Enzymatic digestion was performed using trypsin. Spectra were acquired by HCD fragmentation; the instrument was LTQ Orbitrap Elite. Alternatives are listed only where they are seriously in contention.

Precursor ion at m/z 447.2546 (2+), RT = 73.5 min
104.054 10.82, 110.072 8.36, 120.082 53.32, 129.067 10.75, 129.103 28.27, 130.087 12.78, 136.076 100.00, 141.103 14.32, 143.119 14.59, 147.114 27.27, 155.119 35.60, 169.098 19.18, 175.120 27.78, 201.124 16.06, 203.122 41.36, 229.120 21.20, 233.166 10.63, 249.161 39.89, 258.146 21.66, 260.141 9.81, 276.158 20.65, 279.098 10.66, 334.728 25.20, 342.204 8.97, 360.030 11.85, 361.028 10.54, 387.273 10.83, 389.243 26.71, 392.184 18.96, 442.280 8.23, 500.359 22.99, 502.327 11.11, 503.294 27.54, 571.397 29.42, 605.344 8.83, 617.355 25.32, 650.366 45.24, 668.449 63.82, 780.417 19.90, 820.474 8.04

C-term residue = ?
That is lysine (K).

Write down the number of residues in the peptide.
7 residues.

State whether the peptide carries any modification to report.
No, there is none to report.

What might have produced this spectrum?
LYDILEK - firm

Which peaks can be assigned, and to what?
m/z 129.103: y1-H2O
m/z 130.087: y1-NH3
m/z 136.076: imm(Y)
m/z 147.114: y1
m/z 249.161: a2
m/z 258.146: y2-H2O
m/z 276.158: y2
m/z 342.204: internal-DIL
m/z 389.243: y3
m/z 392.184: b3
m/z 502.327: y4
m/z 617.355: y5
m/z 780.417: y6